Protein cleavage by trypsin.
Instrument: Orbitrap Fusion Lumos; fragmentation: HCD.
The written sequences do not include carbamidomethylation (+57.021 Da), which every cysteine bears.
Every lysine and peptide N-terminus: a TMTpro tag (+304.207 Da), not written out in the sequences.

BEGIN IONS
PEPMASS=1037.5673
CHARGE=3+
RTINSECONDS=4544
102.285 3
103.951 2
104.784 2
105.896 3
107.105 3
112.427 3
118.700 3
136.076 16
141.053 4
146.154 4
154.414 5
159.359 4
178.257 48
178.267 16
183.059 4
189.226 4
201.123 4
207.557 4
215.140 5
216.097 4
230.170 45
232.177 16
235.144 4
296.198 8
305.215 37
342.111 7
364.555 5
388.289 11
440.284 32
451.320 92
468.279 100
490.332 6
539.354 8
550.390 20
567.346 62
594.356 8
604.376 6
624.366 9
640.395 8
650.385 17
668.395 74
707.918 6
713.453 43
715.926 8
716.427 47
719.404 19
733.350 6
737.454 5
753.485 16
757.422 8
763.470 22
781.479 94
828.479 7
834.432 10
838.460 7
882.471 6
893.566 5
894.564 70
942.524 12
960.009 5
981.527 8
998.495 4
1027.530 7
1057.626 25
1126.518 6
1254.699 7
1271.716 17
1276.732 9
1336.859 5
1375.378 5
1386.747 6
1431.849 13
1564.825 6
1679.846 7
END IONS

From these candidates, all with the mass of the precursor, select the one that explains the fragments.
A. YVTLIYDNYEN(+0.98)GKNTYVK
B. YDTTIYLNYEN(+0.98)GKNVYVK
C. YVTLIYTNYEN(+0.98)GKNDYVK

C

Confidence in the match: 99%
Peak identities: 136.076 Imm-Y | 201.123 VT internal | 215.140 TL internal | 216.097 TN internal | 305.215 cleaved tag | 440.284 a1 | 451.320 y1 | 468.279 b1 | 490.332 GK internal | 539.354 a2 | 550.390 y2 | 567.346 b2 | 604.376 GKN internal | 640.395 a3 | 650.385 b3-H2O | 668.395 b3 | 707.918 y7-NH3^2 | 713.453 y3 | 716.427 y7^2 | 719.404 N(+0.98)GKN internal | 753.485 a4 | 763.470 b4-H2O | 781.479 b4 | 828.479 y4 | 838.460 y9^2 | 894.564 b5 | 942.524 y5 | 1027.530 y12^2 | 1057.626 b6 | 1254.699 b8-H2O | 1431.849 y7 | 1564.825 b10 | 1679.846 b11